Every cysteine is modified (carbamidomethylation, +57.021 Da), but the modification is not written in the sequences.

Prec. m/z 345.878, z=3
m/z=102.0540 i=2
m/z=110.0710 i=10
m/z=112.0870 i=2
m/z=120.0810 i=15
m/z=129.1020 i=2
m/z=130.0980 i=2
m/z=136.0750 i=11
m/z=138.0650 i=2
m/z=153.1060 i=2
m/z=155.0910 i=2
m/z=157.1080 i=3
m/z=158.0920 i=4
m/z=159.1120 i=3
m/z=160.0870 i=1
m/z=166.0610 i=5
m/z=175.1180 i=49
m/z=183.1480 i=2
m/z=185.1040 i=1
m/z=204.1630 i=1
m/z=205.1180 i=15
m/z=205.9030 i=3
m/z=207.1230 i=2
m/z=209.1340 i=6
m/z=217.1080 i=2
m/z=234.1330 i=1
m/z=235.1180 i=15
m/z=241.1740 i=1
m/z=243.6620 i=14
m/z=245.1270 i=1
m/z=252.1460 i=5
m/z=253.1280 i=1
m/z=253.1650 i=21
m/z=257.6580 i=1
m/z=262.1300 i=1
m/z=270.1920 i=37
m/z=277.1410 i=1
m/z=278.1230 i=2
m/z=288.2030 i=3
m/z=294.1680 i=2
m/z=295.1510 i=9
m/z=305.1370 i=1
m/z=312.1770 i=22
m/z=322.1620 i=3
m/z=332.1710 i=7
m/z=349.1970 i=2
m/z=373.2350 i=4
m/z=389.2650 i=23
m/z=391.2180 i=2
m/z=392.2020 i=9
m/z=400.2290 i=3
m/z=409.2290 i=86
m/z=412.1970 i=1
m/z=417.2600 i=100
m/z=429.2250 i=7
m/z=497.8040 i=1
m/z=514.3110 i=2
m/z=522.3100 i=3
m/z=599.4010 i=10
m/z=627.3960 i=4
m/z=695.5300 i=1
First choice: IRFPLPHR, probability 0.99
Modifications: none
Formula: C49H78N16O9
Monoisotopic mass: 1034.6138 Da
Matched intensity: 82%
Cleavages seen: 6 of 7
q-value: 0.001
Precursor neutral mass: 1034.612 Da
Residues the ladder does not order: I1-R2
Explained peaks: y1 = 175.1180; y2 = 312.1770; y3 = 409.2290; y3 2+ = 205.1180; y4 = 522.3100; b2 = 270.1920; b3 = 417.2600; b3 2+ = 209.1340; b4 = 514.3110; b4 2+ = 257.6580; b5 = 627.3960; y1-H2O = 157.1080; y1-NH3 = 158.0920; y2-H2O = 294.1680; y2-NH3 = 295.1510; y3-H2O = 391.2180; y3-NH3 = 392.2020; b2-NH3 = 253.1650; b3-NH3 = 400.2290; a3 = 389.2650; a5 = 599.4010; int. PH-CO = 207.1230; int. PH = 235.1180; int. FP = 245.1270; imm. H = 110.0710; imm. R-NH3 = 112.0870; imm. F = 120.0810

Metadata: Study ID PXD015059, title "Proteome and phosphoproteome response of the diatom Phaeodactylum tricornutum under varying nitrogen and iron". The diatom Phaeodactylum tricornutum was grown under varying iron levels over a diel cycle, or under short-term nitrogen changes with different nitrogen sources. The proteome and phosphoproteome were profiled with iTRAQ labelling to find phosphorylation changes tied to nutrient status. The sample: organism: Phaeodactylum tricornutum; material: cells. The protease used was trypsin. MS used: LTQ Orbitrap Velos.